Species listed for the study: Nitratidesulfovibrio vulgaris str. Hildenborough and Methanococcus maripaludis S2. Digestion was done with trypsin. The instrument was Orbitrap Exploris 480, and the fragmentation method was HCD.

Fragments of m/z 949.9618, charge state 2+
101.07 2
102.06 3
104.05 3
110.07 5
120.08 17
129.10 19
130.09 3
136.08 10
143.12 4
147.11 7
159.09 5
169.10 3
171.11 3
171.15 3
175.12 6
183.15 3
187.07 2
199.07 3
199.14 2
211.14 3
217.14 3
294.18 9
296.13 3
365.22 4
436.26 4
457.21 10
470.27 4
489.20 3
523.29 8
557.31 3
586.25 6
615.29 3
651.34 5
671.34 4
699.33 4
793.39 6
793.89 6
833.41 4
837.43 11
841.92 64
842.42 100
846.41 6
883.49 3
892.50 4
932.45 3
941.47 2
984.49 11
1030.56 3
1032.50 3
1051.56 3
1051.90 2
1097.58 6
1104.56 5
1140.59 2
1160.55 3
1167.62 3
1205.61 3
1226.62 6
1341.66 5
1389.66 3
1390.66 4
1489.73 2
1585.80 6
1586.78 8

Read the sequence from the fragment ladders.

The precursor at m/z 949.9618, charge 2+, has a neutral mass of 1897.909 Da.

y ladder (C-terminus first), start = water + proton (19.018):
y1 147.11: +128.09 = K
y2 294.18: +147.07 = F
y3 365.22: +71.04 = A
y4 436.26: +71.04 = A
y5 523.29: +87.03 = S
y6 651.34: +128.05 = Q
y7 837.43: +186.09 = W
y8 984.49: +147.06 = F
y9 1097.58: +113.09 = L/I
y10 1226.62: +129.04 = E
y11 1341.66: +115.04 = D
y13 1585.80: +244.14 = a gap that fits F + P, or L/I + M (order open)
Intact peptide (MH+) less the final y ion: 313.12 = a stretch of undetermined residues

These steps get as far as [313.12 Da][244.14 Da]DELFWQSAAFK, leaving the gaps open. L = Leu or Ile.

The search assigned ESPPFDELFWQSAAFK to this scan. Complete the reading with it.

313.12 = ESP (calculated 313.127)
244.14 = PF (calculated 244.121)
The whole peptide comes to 1897.889 Da, against 1897.909 measured.

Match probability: 99%
Matched peaks: Q immonium at 101.07 | a1 at 102.06 | F immonium at 120.08 | y1-H2O at 129.10 | y1-NH3 at 130.09 | y1 at 147.11 | W immonium at 159.09 | b2-H2O at 199.07 | y2 at 294.18 | b3-H2O at 296.13 | y3 at 365.22 | y4 at 436.26 | int PPFD at 457.21 | int PFDE at 489.20 | y5 at 523.29 | int PPFDE at 586.25 | y6 at 651.34 | y13++ at 793.39 | y13++ M+1 at 793.89 | y14-NH3++ at 833.41 | y7 at 837.43 | y14++ at 841.92 | y14++ M+1 at 842.42 | y8 at 984.49 | y9 at 1097.58 | y10 at 1226.62 | y11 at 1341.66 | y13 at 1585.80